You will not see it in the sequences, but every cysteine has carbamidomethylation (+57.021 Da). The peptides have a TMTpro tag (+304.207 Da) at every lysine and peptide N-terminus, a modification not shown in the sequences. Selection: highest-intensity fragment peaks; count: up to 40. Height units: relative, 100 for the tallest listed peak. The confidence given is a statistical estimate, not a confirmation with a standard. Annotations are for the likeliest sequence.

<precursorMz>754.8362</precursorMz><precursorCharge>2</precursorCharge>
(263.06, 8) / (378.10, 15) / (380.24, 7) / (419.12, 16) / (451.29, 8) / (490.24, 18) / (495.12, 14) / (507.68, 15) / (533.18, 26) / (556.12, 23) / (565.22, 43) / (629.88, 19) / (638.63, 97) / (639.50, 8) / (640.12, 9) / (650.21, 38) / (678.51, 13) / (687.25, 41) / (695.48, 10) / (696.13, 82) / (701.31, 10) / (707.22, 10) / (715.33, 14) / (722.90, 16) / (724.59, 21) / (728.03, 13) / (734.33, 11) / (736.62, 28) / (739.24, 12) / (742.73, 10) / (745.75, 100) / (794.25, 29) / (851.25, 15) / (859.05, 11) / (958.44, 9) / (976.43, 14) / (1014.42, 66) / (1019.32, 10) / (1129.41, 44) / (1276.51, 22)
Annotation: 380.24 y3 +FDV | 495.12 y4 +D | 715.33 y6 +GY | 1019.32 y9 +CGS | 419.12 b1 +N | 490.24 b2 +A | 650.21 b3 +C | 707.22 b4 +G | 794.25 b5 +S | 851.25 b6 +G | 1014.42 b7 +Y | 1129.41 b8 +D | 1276.51 b9 +F | 640.12 y5-H2O | 745.75 parent-H2O++
Proposed peptide: NACGSGYDFDV
Reliability: confident, 99%
Not ruled out: nothing close
Mods: only the fixed ones
Elemental formula: C58[13C]7H94N14[15N]2O23S
Calculated monoisotopic mass: 1507.6574 Da
Error: +0.3 ppm
Matched intensity: 42%
Taxon: Homo sapiens
Order taken from the database: D10-V11

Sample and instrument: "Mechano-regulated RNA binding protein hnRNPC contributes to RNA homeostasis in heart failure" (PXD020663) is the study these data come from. Species of origin: Homo sapiens. Enzymatic digestion was performed using trypsin. The instrument was Orbitrap Fusion Lumos, and the fragmentation method was CID. Low-resolution MS/MS; allow 0.5 m/z on fragment masses.